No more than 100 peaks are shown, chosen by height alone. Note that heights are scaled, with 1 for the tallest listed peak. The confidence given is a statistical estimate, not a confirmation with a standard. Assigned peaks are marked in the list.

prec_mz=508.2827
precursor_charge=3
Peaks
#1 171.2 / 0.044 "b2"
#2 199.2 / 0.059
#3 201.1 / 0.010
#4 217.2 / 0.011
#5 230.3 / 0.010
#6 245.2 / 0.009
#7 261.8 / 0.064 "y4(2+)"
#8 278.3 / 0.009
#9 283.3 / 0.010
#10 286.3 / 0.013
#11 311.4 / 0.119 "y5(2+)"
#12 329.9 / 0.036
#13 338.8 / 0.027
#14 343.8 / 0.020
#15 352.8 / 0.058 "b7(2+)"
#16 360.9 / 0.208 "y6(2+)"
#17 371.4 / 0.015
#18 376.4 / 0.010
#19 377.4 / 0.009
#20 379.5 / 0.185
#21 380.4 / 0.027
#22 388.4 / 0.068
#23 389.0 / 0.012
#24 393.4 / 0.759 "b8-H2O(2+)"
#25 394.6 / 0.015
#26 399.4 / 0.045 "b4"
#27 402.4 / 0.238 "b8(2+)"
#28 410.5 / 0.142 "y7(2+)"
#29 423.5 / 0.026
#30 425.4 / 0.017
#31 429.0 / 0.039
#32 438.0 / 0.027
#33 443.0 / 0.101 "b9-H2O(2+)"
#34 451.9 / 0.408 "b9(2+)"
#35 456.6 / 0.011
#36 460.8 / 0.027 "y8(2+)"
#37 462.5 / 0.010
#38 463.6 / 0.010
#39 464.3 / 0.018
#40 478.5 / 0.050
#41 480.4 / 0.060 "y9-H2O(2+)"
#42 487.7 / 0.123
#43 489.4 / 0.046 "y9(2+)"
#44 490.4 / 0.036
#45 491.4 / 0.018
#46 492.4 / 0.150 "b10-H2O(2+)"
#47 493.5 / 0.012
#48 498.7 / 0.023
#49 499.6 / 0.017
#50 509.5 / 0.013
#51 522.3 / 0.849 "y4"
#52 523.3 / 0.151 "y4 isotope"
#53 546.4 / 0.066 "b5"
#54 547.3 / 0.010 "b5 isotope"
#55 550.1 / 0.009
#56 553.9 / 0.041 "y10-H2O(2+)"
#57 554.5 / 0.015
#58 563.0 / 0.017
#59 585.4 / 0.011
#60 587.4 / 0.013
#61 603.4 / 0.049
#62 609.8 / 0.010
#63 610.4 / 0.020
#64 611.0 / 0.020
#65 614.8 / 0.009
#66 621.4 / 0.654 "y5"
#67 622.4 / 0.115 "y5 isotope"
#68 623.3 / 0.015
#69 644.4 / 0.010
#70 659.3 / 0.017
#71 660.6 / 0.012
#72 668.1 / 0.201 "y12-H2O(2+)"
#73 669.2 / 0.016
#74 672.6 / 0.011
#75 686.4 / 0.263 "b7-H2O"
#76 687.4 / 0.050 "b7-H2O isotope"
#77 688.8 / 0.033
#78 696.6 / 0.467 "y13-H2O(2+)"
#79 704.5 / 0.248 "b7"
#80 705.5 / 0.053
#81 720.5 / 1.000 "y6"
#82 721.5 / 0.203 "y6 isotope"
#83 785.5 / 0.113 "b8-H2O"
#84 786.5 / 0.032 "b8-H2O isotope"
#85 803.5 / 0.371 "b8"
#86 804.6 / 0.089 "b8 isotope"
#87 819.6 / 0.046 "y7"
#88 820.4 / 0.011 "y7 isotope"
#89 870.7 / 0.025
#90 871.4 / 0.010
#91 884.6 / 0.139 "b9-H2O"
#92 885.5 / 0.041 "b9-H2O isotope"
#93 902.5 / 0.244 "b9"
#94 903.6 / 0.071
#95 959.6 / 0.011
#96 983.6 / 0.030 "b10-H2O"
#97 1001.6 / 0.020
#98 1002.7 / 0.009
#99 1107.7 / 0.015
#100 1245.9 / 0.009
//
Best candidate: IGDLFGTVVVPFMK - very strong
PTMs: none | Share of listed intensity explained: 84% | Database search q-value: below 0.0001 | Precursor neutral mass: 1521.826 Da

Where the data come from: The study's record names Bathymodiolus thermophilus and Bathymodiolus azoricus. Enzymatic digestion was performed using trypsin. Fragment m/z values are accurate only to about 0.5.